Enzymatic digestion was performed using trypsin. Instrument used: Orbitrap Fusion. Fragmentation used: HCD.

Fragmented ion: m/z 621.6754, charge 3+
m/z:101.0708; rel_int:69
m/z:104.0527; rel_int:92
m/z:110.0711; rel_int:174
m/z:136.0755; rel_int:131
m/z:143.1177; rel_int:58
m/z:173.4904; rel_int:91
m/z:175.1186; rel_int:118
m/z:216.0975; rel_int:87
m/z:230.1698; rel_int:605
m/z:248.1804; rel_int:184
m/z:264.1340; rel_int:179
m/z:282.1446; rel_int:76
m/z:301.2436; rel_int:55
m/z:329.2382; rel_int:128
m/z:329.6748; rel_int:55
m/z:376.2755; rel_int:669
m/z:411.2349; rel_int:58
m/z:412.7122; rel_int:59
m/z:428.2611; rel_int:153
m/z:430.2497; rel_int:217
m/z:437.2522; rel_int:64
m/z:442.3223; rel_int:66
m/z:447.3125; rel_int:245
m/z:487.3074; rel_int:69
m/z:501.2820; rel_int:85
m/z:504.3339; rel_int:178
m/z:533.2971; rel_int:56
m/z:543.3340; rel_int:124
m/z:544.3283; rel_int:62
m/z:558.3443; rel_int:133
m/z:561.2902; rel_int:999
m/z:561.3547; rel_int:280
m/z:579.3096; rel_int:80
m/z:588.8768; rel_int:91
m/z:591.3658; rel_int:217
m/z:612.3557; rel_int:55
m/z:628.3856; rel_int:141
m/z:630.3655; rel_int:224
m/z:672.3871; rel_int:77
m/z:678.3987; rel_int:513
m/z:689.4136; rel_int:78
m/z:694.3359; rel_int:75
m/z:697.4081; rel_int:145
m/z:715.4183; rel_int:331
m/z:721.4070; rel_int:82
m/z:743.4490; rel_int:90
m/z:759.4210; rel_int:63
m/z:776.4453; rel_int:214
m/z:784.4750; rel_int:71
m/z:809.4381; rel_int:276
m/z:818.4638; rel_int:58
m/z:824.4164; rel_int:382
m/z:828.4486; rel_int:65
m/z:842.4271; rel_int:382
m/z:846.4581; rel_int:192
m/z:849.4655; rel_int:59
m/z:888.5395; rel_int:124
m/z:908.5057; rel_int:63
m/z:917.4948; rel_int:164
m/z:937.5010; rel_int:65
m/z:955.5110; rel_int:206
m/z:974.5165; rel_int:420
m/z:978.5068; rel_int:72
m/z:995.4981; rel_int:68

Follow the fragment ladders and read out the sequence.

Given a precursor m/z of 621.6754 and a charge of 3+, the neutral mass equals 1862.004 Da.

y series, reading in from the C-terminus, initial value water plus a proton (19.018):
y1 376.2755: +357.2577 = K(+229.16)
y2 504.3339: +128.0584 = Q
y3 591.3658: +87.0319 = S
y4 678.3987: +87.0329 = S
y5 809.4381: +131.0394 = M
y6 908.5057: +99.0676 = V
Spacing between the final y ion and MH+: 954.51 = a gap, not read here

b series, read from the N-terminus, beginning at a proton (1.007):
b2 430.2497: +429.2424 = a gap consistent with A + E, after taking off the terminal +229.16
b3 561.2902: +131.0405 = M
b 842.4271: +281.1369 = a gap, not read here
b 955.5110: +113.0839 = L/I

Together the steps give [gap 429.2424]M[gap 281.1369]LVMSSQK[TMT6plex], with each open stretch written as its mass. Mass does not tell L from I, so L stands for either.

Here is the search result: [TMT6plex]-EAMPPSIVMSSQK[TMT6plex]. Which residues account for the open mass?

[TMT6plex]-EA accounts for the 429.2424 gap (calc. 429.243).
PPS accounts for the 281.1369 gap (calc. 281.138).
Whole peptide: calculated 1862.005 Da, measured 1862.004.

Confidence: 0.99
Assignments: imm(Q) at 101.0708, imm(M) at 104.0527, int. SQ at 216.0975, tag ion at 230.1698, int. PPS-18 at 264.1340, int. PPS at 282.1446, y1 at 376.2755, b2 at 430.2497, y2-17 at 487.3074, y2 at 504.3339, a3 at 533.2971, b3 at 561.2902, y3 at 591.3658, y4 at 678.3987, y5 at 809.4381, b6-18 at 824.4164, b6 at 842.4271, y6 at 908.5057, b7-18 at 937.5010, b7 at 955.5110